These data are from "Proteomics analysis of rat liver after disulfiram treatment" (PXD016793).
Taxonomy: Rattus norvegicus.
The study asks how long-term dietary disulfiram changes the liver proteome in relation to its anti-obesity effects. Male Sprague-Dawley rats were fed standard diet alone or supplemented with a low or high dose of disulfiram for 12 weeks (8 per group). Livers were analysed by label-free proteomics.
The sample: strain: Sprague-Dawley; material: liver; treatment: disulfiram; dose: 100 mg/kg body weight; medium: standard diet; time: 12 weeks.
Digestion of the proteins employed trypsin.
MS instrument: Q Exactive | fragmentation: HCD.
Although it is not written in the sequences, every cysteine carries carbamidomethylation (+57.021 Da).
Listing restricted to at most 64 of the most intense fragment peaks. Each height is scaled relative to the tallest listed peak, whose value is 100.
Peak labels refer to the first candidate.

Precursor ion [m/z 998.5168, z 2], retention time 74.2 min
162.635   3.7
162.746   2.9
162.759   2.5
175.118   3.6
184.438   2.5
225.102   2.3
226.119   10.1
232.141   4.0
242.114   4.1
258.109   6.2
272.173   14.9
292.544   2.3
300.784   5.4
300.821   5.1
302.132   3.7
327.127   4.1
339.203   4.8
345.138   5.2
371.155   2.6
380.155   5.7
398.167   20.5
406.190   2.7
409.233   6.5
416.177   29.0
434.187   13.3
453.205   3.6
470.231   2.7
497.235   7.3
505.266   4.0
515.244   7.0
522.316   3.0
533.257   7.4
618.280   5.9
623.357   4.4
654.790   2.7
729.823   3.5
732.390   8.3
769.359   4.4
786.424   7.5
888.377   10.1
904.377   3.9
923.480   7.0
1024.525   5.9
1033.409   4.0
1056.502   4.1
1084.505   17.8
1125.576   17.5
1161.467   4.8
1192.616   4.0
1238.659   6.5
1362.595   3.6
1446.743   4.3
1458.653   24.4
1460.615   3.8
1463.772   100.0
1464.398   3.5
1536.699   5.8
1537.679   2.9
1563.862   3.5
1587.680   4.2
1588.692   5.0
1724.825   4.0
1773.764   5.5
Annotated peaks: 175.118 y1 +R, 272.173 y2 +P, 409.233 y3 +H, 522.316 y4 +I, 623.357 y5 +T, 786.424 y6 +Y, 923.480 y7 +H, 1024.525 y8 +T, 1125.576 y9 +T, 1238.659 y10 +I, 1463.772 y12 +PQ, 732.390 y12^2+, 434.187 b5, 533.257 b6 +V, 1446.743 y12-NH3, 258.109 b3-H2O, 345.138 b4-H2O, 416.177 b5-H2O, 515.244 b6-H2O, 1056.502 b11-NH3, 406.190 a5, 226.119 internal-PQ, 339.203 internal-PQI
Assignment: SSTSAVPQITTHYTIHPR, probability 99%
Modifications: none
Matched intensity: 56%
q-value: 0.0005
Source protein: Electron transfer flavoprotein-ubiquinone oxidoreductase, mitochondrial (Etfdh, Q6UPE1)
Organism: Rattus norvegicus
Termini: one end was not made by the enzyme
Residues the ladder does not order: S1-A5, P7-Q8